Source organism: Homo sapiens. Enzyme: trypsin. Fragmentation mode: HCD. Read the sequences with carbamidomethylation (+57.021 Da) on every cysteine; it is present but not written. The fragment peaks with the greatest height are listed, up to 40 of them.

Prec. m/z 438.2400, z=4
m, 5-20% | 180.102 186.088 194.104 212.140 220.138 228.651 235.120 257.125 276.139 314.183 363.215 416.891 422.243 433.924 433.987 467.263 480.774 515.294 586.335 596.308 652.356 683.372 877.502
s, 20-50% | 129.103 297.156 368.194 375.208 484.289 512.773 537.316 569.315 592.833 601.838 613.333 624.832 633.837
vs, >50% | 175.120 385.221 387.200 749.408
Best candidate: KGQAVELM[+15.9949]KPHKPDR
Estimated probability: 0.90
Alternatives: nothing close
PTMs: oxidation on M8
Elemental formula: C75H128N24O22S
Monoisotopic mass: 1748.9356 Da
Precursor mass error: -2.7 ppm
Taxon: Homo sapiens
Neutral mass: 1748.931 Da
Order taken from the database: K1-Q3, P13-D14
Explained peaks: y1 at 175.120; internal GQ at 186.088; y3 2+ at 194.104; internal PH at 235.120; internal GQA at 257.125; internal M[+15.9949]K at 276.139; b3-NH3 at 297.156; b3 at 314.183; internal KPH at 363.215; b4-NH3 at 368.194; y6 2+ at 375.208; b4 at 385.221; y3 at 387.200; parent-CH4SO 4+ at 422.243; parent-NH3 4+ at 433.987; b5-NH3 at 467.263; y8-CH4SO 2+ at 480.774; b5 at 484.289; y8 2+ at 512.773; y4 at 515.294; y9-CH4SO 2+ at 537.316; y9 2+ at 569.315; b6-NH3 at 596.308; y10-CH4SO 2+ at 601.838; b6 at 613.333; y10-H2O 2+ at 624.832; y10 2+ at 633.837; y5 at 652.356; y11 2+ at 683.372; y6 at 749.408; y7 at 877.502